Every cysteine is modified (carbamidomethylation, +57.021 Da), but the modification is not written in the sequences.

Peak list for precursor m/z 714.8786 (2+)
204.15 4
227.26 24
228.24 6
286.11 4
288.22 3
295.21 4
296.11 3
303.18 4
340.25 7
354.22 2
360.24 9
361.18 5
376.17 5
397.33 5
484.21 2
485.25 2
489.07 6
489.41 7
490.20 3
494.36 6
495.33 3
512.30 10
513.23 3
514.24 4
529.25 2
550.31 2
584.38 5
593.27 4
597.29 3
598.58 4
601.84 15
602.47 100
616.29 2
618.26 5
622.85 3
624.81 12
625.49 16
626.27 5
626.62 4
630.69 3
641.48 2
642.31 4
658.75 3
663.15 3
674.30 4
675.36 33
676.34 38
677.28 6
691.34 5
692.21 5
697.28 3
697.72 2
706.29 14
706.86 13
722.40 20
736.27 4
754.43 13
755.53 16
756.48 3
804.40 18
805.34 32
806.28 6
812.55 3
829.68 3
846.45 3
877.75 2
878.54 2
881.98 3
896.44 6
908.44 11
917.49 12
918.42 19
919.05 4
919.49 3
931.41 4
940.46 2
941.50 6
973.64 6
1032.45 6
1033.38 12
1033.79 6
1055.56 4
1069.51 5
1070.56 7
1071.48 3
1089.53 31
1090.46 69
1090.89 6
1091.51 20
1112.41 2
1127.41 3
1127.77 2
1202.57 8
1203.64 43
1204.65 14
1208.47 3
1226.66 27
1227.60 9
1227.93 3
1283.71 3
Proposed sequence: LLIGDLEGEEGVGK
Chance of being right: 0.99
Calculated mass: 1427.7508 Da
Matched intensity: 27%
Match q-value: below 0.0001
From protein: ABC transporter domain-containing protein (AB1Y20_015341, A0AB34K0K0)
Protein's organism: Prymnesium parvum
Ions assigned:
| m/z | ion |
|---|---|
| 675.36 | y7 |
| 1089.53 | y11 |
| 227.26 | b2 |
| 804.40 | y8 |
| 625.49 | b6 |
| 601.84 | y12^2 |
| 754.43 | b7 |
| 706.86 | precursor-NH3^2 |
| 917.49 | y9 |
| 512.30 | b5 |
| 360.24 | y4 |
| 1202.57 | y12 |
| 489.41 | y5 |
| 340.25 | b3 |
| 1032.45 | y10 |
| 494.36 | b5-H2O |
| 618.26 | y6 |
| 1069.51 | b10 |
| 397.33 | b4 |
| 303.18 | y3 |
| 204.15 | y2 |
| 513.23 | b5 13C |
| 940.46 | b9 |

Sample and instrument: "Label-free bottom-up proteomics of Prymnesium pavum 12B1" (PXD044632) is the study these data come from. Source species: Prymnesium parvum. Experimental condition: strain: 12B1; material: lyophilized cell pellet; extract: tryptic peptides (urea/SDS lysate). Peptides were generated by digestion with trypsin. Spectra were acquired by CID fragmentation; the instrument was Orbitrap Fusion. MS2 resolution: low (0.5 m/z tolerance).